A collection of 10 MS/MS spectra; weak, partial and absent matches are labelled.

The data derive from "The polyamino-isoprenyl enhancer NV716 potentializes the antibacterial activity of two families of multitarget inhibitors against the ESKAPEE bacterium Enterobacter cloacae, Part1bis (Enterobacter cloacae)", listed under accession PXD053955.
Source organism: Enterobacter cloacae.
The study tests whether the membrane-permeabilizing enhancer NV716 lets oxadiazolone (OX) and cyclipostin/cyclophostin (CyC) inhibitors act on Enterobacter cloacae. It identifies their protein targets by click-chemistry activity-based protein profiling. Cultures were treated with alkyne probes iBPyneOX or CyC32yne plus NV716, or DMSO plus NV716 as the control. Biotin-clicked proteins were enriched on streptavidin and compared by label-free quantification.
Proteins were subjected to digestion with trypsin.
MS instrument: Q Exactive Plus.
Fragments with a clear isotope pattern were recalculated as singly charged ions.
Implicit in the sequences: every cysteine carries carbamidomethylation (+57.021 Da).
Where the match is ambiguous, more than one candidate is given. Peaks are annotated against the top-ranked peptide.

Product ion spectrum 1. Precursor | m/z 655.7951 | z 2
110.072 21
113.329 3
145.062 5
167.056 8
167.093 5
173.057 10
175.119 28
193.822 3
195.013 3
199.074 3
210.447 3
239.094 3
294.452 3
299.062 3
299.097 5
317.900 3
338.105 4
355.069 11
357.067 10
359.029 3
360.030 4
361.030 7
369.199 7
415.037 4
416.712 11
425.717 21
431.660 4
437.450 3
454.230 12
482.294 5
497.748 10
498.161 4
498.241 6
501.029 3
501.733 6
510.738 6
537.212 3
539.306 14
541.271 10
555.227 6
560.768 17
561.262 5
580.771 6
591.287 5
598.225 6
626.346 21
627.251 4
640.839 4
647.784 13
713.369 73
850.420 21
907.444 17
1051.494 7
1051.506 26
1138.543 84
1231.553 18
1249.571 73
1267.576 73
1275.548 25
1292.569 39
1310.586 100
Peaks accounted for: none
Best hit: no peptide assigned

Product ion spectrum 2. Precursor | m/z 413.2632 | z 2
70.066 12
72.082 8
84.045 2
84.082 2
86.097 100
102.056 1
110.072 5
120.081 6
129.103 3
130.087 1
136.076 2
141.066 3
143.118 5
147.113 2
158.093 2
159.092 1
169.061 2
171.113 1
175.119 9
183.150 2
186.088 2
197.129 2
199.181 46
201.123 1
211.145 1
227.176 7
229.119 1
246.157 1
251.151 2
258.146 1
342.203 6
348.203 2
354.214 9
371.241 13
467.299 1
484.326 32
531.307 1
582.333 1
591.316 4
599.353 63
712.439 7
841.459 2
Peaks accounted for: y1 = 175.119 | y3 = 371.241 | y4 = 484.326 | y5 = 599.353 | y6 = 712.439 | b2 = 227.176 | b3 = 342.203 | y1-NH3 = 158.093 | y3-NH3 = 354.214 | y4-NH3 = 467.299 | a2 = 199.181 | int LP-CO = 183.150 | int PV = 197.129 | int ID-CO = 201.123 | int LP = 211.145 | int ID = 229.119 | immonium P = 70.066 | immonium V = 72.082 | immonium L/I = 86.097
Best hit: LIDLPVR [favoured]

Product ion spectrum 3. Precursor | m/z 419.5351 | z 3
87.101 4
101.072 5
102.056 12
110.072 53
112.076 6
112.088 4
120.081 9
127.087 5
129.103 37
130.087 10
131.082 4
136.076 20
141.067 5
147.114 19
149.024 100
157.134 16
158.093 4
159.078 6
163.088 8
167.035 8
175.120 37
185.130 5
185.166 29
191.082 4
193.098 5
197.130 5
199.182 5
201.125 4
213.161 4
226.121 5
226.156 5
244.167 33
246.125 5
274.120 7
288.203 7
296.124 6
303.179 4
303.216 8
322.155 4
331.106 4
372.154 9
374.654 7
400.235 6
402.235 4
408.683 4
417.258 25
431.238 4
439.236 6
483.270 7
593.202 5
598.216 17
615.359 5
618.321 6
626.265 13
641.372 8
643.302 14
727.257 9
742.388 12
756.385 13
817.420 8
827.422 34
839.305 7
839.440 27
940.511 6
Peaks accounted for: none
Best hit: no peptide assigned

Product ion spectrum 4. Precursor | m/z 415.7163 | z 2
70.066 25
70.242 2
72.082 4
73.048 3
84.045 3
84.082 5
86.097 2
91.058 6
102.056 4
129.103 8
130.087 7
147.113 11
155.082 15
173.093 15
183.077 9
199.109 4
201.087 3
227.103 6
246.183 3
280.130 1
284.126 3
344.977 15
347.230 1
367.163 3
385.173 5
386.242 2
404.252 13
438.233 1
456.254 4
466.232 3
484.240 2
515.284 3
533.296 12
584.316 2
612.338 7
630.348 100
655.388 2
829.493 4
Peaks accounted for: y1 = 147.113 | y2 = 246.183 | y3 = 347.230 | y4 = 404.252 | y5 = 533.296 | y6 = 630.348 | b2 = 201.087 | y1-H2O = 129.103 | y1-NH3 = 130.087 | y4-H2O = 386.242 | y5-H2O = 515.284 | y6-H2O = 612.338 | b2-H2O = 183.077 | b3-H2O = 280.130 | a1 = 102.056 | a2 = 173.093 | int PE-CO = 199.109 | int PE = 227.103 | int PEG = 284.126 | int PEGT = 385.173 | int PEGTV = 484.240 | immonium P = 70.066 | immonium V = 72.082 | immonium E-H2O = 84.045 | immonium K-NH3 = 84.082
Best hit: EAPEGTVK [secure]
Precursor error: -0.1 ppm
Share of listed intensity explained: 80%
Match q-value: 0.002

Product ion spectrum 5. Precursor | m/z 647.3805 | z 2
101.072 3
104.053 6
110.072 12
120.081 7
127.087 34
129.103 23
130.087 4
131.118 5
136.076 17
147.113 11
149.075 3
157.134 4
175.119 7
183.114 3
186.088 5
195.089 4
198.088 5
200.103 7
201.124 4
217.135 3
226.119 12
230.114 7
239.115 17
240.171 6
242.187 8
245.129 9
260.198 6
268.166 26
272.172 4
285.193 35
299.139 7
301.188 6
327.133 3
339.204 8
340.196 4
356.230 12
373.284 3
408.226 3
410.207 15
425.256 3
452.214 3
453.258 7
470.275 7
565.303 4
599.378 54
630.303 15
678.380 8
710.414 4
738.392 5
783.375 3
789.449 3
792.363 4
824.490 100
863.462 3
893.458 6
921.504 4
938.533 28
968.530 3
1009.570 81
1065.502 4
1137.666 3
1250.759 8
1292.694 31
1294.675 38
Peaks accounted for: none
Best hit: unassigned

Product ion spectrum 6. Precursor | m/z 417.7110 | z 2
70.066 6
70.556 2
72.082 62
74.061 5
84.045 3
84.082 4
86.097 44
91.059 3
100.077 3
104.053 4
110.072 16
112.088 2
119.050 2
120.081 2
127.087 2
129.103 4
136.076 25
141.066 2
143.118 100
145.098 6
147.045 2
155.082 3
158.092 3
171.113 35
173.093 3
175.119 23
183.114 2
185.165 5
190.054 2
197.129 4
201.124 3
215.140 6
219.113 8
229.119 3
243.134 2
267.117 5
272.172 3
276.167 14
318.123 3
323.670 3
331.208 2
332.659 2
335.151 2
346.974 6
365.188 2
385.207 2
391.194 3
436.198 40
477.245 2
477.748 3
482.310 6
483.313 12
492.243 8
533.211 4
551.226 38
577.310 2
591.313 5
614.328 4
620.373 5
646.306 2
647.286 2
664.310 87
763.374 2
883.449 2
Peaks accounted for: y1 = 175.119 | y2 = 335.151 | y3 = 436.198 | y4 = 551.226 | y5 = 664.310 | y5(2+) = 332.659 | y6 = 763.374 | b2 = 171.113 | y1-NH3 = 158.092 | y2-NH3 = 318.123 | y4-H2O = 533.211 | y5-H2O = 646.306 | y5-NH3 = 647.286 | a2 = 143.118 | int LD-CO = 201.124 | int LD = 229.119 | immonium V = 72.082 | immonium T = 74.061 | immonium L/I = 86.097 | immonium R-NH3 = 112.088
Best hit: AVLDTCR [secure]
Precursor error: +1.1 ppm
Share of listed intensity explained: 69%
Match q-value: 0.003

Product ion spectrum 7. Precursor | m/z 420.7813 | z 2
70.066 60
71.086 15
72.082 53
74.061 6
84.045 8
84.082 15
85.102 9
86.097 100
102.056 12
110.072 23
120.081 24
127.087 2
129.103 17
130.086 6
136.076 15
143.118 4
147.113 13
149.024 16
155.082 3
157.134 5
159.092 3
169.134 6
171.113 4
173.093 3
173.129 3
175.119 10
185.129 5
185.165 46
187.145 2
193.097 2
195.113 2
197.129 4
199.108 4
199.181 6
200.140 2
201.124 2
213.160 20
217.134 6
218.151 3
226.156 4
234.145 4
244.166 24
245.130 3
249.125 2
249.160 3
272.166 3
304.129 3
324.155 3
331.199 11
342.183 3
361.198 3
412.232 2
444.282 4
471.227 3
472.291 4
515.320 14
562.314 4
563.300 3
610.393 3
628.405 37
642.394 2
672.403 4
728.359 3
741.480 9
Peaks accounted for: y1 = 147.113 | y2 = 244.166 | y3 = 331.199 | y4 = 444.282 | y5 = 515.320 | y6 = 628.405 | b2 = 213.160 | y1-H2O = 129.103 | y1-NH3 = 130.086 | y2-H2O = 226.156 | y5-H2O(2+) = 249.160 | y6-H2O = 610.393 | a2 = 185.165 | int LA-CO = 157.134 | int LS-CO = 173.129 | int LA = 185.129 | int LS = 201.124 | immonium P = 70.066 | immonium V = 72.082 | immonium K-NH3 = 84.082 | immonium L/I = 86.097
Best hit: VLLALSPK [secure]
Precursor error: +0.0 ppm
Share of listed intensity explained: 63%
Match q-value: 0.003

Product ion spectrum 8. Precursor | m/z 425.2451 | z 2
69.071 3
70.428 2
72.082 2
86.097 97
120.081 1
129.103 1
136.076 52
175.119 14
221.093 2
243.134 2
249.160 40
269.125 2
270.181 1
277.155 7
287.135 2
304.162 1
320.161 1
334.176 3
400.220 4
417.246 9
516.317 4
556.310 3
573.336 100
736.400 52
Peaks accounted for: y1 = 175.119 | y2 = 304.162 | y3 = 417.246 | y4 = 516.317 | y5 = 573.336 | y6 = 736.400 | b2 = 277.155 | b3 = 334.176 | y2-NH3 = 287.135 | y3-NH3 = 400.220 | y5-NH3 = 556.310 | a2 = 249.160 | int YG = 221.093 | int LE = 243.134 | int GVL = 270.181 | int YGV = 320.161 | immonium V = 72.082 | immonium L/I = 86.097 | immonium Y = 136.076
Best hit: IYGVLER [secure]
Precursor error: +0.1 ppm
Share of listed intensity explained: 98%
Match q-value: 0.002

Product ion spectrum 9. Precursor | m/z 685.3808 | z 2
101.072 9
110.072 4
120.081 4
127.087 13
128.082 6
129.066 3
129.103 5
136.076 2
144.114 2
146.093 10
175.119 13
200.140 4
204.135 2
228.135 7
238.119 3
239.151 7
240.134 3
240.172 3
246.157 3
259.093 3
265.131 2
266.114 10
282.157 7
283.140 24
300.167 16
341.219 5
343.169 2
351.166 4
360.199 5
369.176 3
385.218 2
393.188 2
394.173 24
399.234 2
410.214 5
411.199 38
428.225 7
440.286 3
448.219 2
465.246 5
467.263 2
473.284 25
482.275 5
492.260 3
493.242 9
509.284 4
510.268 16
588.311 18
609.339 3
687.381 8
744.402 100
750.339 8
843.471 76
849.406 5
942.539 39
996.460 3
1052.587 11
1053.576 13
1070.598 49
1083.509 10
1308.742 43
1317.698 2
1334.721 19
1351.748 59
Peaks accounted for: none
Best hit: no confident match

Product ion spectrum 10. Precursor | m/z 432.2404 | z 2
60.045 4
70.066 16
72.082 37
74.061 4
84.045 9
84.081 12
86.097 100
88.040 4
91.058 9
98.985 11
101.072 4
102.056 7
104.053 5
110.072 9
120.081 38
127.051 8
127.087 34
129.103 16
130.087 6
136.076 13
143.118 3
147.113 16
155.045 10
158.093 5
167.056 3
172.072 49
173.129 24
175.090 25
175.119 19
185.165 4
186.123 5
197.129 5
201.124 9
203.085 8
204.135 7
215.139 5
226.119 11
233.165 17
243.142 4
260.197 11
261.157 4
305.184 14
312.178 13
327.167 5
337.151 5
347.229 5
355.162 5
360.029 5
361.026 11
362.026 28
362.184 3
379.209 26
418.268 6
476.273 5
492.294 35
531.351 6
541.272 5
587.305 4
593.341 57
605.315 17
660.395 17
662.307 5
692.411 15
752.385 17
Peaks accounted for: y1 = 175.119 | y3 = 379.209 | y4 = 492.294 | y5 = 593.341 | y6 = 692.411 | b2 = 172.072 | y1-NH3 = 158.093 | y3-NH3 = 362.184 | b2-NH3 = 155.045 | b4-NH3 = 355.162 | int VT-CO = 173.129 | int TL-H2O = 197.129 | int VT = 201.124 | int TL = 215.139 | immonium V = 72.082 | immonium T = 74.061 | immonium L/I = 86.097 | immonium F = 120.081
Best hit: GNVTLGFR [probable]
Precursor error: +0.2 ppm
Share of listed intensity explained: 50%
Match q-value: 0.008